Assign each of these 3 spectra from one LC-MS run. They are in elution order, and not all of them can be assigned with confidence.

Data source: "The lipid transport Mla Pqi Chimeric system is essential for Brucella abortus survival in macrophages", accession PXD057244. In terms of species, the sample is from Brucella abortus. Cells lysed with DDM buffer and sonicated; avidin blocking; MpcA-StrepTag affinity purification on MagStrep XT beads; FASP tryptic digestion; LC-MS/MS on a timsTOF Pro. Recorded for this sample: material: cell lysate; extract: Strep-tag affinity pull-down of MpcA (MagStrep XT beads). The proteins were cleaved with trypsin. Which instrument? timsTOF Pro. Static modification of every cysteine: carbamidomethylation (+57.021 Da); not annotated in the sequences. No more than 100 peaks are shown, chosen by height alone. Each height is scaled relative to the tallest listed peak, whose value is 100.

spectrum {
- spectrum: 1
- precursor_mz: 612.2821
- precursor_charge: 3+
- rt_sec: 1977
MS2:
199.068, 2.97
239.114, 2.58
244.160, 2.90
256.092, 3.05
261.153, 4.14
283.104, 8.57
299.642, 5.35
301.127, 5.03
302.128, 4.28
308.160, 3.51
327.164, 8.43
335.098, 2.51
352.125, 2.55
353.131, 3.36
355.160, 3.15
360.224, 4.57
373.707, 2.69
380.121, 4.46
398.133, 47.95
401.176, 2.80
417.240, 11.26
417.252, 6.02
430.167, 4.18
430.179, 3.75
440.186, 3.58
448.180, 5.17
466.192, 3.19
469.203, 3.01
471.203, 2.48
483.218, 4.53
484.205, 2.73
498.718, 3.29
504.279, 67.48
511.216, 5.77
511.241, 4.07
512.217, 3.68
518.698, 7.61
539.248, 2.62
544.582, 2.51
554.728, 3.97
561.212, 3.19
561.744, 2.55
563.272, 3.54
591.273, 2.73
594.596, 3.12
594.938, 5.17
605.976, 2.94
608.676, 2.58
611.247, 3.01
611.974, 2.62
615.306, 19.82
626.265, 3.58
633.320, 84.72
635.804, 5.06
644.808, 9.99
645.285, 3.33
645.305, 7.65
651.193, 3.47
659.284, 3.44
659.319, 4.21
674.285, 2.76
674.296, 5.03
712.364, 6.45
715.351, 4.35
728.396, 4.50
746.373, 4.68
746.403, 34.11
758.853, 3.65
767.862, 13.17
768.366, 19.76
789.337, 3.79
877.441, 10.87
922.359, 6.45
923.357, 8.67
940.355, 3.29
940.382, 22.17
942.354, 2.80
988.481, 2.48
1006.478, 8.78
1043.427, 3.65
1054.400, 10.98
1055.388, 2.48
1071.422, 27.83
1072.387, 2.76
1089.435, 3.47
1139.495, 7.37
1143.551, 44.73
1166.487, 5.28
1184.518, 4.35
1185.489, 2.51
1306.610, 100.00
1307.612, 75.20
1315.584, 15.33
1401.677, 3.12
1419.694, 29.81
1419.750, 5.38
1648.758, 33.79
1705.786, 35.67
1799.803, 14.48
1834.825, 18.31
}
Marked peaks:
mz,ion
261.153,y2+ +NK
360.224,y3+ +V
417.240,y4+ +G
504.279,y5+ +S
633.320,y6+ +E
746.403,y7+ +I
373.707,y7++
877.441,y8+ +M
1006.478,y9+ +E
1143.551,y10+ +H
1306.610,y11+ +Y
1419.694,y12+ +L
767.862,y13++ +D
1648.758,y14+ +N
1705.786,y15+ +G
1089.435,b9+
615.306,y6-H2O+
308.160,y6-H2O++
728.396,y7-H2O+
988.481,y9-H2O+
563.272,y10-H2O++
644.808,y11-H2O++
645.285,y11-NH3++
1401.677,y12-H2O+
758.853,y13-H2O++
283.104,b3-H2O+
398.133,b4-H2O+
511.216,b5-H2O+
674.285,b6-H2O+
940.382,b8-H2O+
1071.422,b9-H2O+
1072.387,b9-NH3+
1184.518,b10-H2O+
1185.489,b10-NH3+
1834.825,prec+
301.127,internal YH
561.212,internal YHEM
512.217,b5-H2O+ iso1
645.305,y11-H2O++ iso1
768.366,y13++ iso1
1307.612,y11+ iso1
Best hit: EGNDLYHEMIESGVNK
Reliability: 99%
Runners-up: nothing close
Calculated monoisotopic mass: 1833.8203 Da | Precursor error: +2.3 ppm

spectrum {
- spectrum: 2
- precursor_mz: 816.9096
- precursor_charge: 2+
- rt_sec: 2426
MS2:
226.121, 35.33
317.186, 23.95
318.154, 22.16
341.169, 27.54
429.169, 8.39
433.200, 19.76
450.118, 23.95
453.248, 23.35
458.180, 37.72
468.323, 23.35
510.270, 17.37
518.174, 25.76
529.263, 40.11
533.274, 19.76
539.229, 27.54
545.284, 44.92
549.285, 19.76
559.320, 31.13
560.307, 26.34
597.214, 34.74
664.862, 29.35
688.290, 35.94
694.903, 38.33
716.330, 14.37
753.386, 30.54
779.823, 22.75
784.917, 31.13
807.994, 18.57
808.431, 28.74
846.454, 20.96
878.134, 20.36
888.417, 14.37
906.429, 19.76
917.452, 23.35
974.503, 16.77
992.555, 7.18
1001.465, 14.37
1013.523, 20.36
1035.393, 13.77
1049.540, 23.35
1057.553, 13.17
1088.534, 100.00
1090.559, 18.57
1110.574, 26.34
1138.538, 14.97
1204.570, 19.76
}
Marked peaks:
mz,ion
559.320,y5+
974.503,y10+
1088.534,y12+ +GG
318.154,b3+ +M(+15.99)GL
545.284,b6+ +GGL
716.330,b9+ +GGG
1013.523,y11-H2O+
784.917,prec-CH4SO++
Best hit: M(+15.99)GLGGLGGGLGGMPDLSK
Reliability: 60%
Runners-up: nothing close

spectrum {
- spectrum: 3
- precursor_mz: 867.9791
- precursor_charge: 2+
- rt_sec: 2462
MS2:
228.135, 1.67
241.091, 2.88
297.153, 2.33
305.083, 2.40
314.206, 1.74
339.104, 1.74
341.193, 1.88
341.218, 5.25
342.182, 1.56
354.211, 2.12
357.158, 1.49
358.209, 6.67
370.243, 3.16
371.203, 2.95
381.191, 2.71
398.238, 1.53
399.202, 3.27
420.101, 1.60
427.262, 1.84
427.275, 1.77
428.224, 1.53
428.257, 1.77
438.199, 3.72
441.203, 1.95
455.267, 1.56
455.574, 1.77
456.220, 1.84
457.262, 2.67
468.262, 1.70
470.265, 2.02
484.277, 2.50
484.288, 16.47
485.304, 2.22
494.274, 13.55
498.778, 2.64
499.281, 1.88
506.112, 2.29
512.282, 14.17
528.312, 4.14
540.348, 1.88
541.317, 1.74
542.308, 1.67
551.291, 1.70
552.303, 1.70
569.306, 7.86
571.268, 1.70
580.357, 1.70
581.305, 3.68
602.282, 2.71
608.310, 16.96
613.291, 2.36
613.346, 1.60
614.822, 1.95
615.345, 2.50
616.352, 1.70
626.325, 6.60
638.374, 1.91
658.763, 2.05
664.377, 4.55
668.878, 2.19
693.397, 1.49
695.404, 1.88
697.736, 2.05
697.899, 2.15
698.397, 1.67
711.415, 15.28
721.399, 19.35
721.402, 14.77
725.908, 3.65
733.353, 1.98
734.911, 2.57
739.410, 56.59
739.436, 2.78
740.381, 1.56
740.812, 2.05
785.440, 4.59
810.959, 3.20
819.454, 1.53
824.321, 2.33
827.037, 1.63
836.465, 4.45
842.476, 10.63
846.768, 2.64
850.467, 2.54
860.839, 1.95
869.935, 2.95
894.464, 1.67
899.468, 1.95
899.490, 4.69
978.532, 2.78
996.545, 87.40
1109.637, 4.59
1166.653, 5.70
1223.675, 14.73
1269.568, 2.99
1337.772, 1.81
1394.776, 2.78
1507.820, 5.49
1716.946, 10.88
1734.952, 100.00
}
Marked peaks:
mz,ion
358.209,y4+
528.312,y6+ +GL
615.345,y7+ +S
785.440,y9+ +GL
842.476,y10+ +G
899.490,y11+ +G
996.545,y12+ +P
498.778,y12++
1109.637,y13+ +L
1166.653,y14+ +G
1223.675,y15+ +G
668.878,y16++ +L
725.908,y18++ +GG
1507.820,y19+ +G
810.959,y20++ +L
228.135,b3+ +GGL
342.182,b5+ +GG
399.202,b6+ +G
512.282,b7+ +L
569.306,b8+ +G
626.325,b9+ +G
739.410,b10+ +L
836.465,b11+ +P
711.415,y8-NH3+
978.532,y12-H2O+
381.191,b6-H2O+
494.274,b7-H2O+
551.291,b8-H2O+
608.310,b9-H2O+
721.399,b10-H2O+
371.203,a6+
484.288,a7+
1734.952,prec+
341.218,internal LGGL
499.281,y12++ iso1
616.352,y7+ iso1
Best hit: GGLGGGLGGLPGGGLSGLGGPK
Reliability: 99%
Runners-up: nothing close
Calculated monoisotopic mass: 1733.9424 Da | Precursor error: +0.7 ppm